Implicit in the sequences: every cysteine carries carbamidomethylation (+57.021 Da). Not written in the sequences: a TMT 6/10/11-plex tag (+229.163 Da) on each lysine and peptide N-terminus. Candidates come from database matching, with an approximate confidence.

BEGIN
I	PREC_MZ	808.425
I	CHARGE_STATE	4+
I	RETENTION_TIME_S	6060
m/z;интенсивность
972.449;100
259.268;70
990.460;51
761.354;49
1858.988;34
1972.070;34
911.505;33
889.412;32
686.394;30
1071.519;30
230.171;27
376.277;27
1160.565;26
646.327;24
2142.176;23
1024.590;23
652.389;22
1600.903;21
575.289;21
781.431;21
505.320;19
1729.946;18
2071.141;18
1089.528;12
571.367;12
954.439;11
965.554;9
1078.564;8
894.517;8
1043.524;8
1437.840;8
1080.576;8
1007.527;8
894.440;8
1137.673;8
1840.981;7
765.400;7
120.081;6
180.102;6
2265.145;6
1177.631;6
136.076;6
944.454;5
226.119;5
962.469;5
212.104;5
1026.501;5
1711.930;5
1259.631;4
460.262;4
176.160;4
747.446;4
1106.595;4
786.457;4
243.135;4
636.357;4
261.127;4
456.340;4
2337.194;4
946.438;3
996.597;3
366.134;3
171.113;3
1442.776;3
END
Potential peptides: {"TEDADQTVAVLEEYKDALEFEK": 0.99}
Modifications: only the fixed ones | Chemical formula: C135[13C]12H231N28[15N]3O49 | Bonds covered: 20 of 21 | Neutral mass: 3229.671 Da | Residues the ladder does not order: T1-E2
Labelled peaks:
- imm(F), 120.081
- imm(Y), 136.076
- int. VA, 171.113
- whole tag, 230.171
- int. LE, 243.135
- y1, 376.277
- b2, 460.262
- y2, 505.320
- b3, 575.289
- int. YKD, 636.357
- b4, 646.327
- y3, 652.389
- b5, 761.354
- int. EYKD, 765.400
- y4, 781.431
- b6, 889.412
- y5, 894.517
- a7, 962.469
- y6, 965.554
- b7-H2O, 972.449
- b7, 990.460
- b8-H2O, 1071.519
- y7, 1080.576
- b8, 1089.528
- b9, 1160.565
- b10, 1259.631
- y8, 1437.840
- y9, 1600.903
- y10-H2O, 1711.930
- y10, 1729.946
- y11-H2O, 1840.981
- y11, 1858.988
- y12, 1972.070
- y13, 2071.141
- y14, 2142.176
- b17, 2337.194

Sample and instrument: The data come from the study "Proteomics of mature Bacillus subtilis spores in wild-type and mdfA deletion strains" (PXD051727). Sample origin: Bacillus subtilis PY79. Experimental condition: strain: PY79; material: mature spores; extract: high pH reversed-phase peptide fraction; fraction: 3. Cleavage enzyme: trypsin. The peptides were measured on Orbitrap Fusion.